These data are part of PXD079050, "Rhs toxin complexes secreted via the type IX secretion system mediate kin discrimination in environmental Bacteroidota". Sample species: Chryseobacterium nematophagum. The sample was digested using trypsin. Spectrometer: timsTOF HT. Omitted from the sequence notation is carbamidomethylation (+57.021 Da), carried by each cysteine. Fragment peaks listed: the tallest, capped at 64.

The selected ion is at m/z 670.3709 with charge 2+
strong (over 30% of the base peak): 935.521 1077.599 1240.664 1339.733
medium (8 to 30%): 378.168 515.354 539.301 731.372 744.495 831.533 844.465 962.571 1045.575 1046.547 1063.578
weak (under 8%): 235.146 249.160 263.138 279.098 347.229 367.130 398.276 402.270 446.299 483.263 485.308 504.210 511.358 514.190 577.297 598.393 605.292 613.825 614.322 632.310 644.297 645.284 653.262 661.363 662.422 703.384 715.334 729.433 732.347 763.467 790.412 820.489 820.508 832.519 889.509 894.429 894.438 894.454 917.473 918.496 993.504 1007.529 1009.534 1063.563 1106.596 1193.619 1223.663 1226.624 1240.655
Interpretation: VYDMSGKLVISK (prob. 0.99)
Elemental formula: C60H102N14O18S
Calculated mass: 1338.7217 Da
Error: +4.1 ppm
Peptide ends: one end was not made by the enzyme
Peak annotations: a2 = 235.15, b2 = 263.14, y3 = 347.23, b3 = 378.17, int GKLV = 398.28, y4 = 446.30, y10++ = 539.30, b6 = 653.26, precursor-H2O++ = 661.36, y7 = 744.50, y8 = 831.53, b8 = 894.44, y9 = 962.57, b9 = 993.50, y10 = 1077.60, b10 = 1106.60, b11 = 1193.62, y11 = 1240.66, precursor = 1339.73